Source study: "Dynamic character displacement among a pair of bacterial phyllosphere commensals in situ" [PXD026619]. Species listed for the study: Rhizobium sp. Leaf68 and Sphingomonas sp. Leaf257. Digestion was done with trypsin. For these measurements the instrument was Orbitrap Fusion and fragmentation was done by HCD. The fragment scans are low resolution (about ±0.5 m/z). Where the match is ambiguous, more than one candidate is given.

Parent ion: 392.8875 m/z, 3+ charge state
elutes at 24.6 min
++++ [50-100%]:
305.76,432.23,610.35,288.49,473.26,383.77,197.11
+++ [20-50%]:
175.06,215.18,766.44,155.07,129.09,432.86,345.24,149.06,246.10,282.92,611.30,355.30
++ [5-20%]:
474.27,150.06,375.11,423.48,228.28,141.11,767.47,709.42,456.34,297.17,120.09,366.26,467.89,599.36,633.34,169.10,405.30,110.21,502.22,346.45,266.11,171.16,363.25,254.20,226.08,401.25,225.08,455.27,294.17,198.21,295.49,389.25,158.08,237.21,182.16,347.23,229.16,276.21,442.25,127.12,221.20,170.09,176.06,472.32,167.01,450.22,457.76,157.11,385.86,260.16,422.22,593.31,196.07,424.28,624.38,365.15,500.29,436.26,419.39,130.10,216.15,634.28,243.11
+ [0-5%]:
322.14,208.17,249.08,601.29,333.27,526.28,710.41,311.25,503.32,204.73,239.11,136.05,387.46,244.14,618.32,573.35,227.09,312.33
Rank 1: EIAPGVHQVAR (confidence 99%)
Mods: none
Calculated monoisotopic mass: 1175.6411 Da
Backbone bonds with an ion: 9 of 10
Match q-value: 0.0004
Neutral mass: 1175.641 Da
Labelled peaks:
- 110.21: H immonium
- 157.11: y1-H2O
- 175.06: y1
- 215.18: a2
- 225.08: b2-H2O
- 237.21: y4++ or y6+++
- 243.11: b2
- 246.10: y2
- 288.49: y8+++
- 305.76: y5++
- 345.24: y3
- 355.30: y6++
- 383.77: y7++
- 432.23: y8++
- 450.22: b5-H2O
- 455.27: y4-H2O
- 467.89: y9++
- 473.26: y4
- 474.27: y4 M+1
- 502.22: b10++
- 610.35: y5
- 611.30: y5 M+1
- 709.42: y6
- 710.41: y6 M+1
- 766.44: y7
- 767.47: y7 M+1